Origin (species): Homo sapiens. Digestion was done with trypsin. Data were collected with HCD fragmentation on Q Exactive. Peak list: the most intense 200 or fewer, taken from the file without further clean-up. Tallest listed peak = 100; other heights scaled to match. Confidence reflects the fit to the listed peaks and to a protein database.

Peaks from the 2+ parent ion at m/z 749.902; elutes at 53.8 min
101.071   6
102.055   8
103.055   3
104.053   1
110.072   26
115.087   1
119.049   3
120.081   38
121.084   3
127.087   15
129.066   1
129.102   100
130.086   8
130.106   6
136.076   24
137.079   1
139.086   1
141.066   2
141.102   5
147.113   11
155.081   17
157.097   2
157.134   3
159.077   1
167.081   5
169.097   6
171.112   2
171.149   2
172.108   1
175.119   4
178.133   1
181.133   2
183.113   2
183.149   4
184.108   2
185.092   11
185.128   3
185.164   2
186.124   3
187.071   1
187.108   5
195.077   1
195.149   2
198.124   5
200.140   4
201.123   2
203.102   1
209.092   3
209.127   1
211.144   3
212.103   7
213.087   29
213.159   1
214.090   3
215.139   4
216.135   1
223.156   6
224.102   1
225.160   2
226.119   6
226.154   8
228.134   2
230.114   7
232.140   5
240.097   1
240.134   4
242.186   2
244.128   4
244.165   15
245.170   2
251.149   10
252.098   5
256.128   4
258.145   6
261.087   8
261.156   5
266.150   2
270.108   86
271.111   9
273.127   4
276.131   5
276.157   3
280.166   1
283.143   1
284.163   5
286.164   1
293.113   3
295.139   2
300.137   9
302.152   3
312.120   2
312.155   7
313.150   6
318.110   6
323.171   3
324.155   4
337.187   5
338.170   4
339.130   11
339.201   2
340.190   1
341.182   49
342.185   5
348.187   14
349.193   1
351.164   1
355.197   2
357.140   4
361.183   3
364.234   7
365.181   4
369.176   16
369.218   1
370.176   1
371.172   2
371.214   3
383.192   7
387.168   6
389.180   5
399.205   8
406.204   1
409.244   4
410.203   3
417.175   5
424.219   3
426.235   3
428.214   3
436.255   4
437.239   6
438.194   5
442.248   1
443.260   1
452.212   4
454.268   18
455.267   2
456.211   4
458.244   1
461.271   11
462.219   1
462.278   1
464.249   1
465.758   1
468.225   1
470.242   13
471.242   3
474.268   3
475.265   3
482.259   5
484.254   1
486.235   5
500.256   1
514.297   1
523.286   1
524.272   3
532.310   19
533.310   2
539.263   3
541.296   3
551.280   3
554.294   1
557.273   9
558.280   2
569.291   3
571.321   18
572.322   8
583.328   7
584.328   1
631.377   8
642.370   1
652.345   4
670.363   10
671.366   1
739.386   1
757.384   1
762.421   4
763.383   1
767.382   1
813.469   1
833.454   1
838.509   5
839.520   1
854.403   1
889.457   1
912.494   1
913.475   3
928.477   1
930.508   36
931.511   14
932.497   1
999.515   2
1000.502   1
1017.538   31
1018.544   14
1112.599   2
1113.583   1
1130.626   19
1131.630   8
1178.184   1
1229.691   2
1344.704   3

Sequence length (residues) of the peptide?
It has 15 residues.

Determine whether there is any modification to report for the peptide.
Nope.

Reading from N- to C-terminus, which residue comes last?
K = lysine.

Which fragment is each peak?
147.113 y1, 261.156 y2, 348.187 y3, 461.271 y4, 532.310 y5, 631.377 y6, 762.421 y7, 833.454 y8, 930.508 y9, 465.758 y9++, 1017.538 y10, 1130.626 y11, 1229.691 y12, 155.081 b2, 270.108 b3, 369.176 b4, 482.259 b5, 569.291 b6, 129.102 y1-H2O, 130.086 y1-NH3, 244.128 y2-NH3, 443.260 y4-H2O, 514.297 y5-H2O, 912.494 y9-H2O, 913.475 y9-NH3, 1000.502 y10-NH3, 252.098 b3-H2O, 351.164 b4-H2O, 464.249 b5-H2O, 551.280 b6-H2O, 127.087 a2, 341.182 a4, 454.268 a5, 541.296 a6, 256.128 internal-SPA, 300.137 internal-PAM, 302.152 internal-AMV, 312.155 internal-PDV, 387.168 internal-SPAM, 399.205 internal-PAMV, 470.242 internal-PAMVA, 583.328 internal-PAMVAL, 104.053 immonium M, 130.106 y1-H2O iso1, 271.111 b3 iso1, 342.185 a4 iso1, 349.193 y3 iso1, 370.176 b4 iso1, 455.267 a5 iso1, 462.278 y4 iso1, 471.242 internal-PAMVA iso1, 533.310 y5 iso1, 584.328 internal-PAMVAL iso1, 931.511 y9 iso1, 1018.544 y10 iso1, 1131.630 y11 iso1

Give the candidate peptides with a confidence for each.
GPDVLSPAMVALSNK
P(correct): 0.99
Other candidates: nothing close

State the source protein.
Endothelial PAS domain-containing protein 1 (EPAS1, Q99814), residues 691 to 705.

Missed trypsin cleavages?
None were missed.

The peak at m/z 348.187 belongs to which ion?
At m/z 348.187 the ion is y3, which denotes the last 3 residues (SNK), charge 1+.

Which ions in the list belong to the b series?
b2, b3, b4, b5 and b6.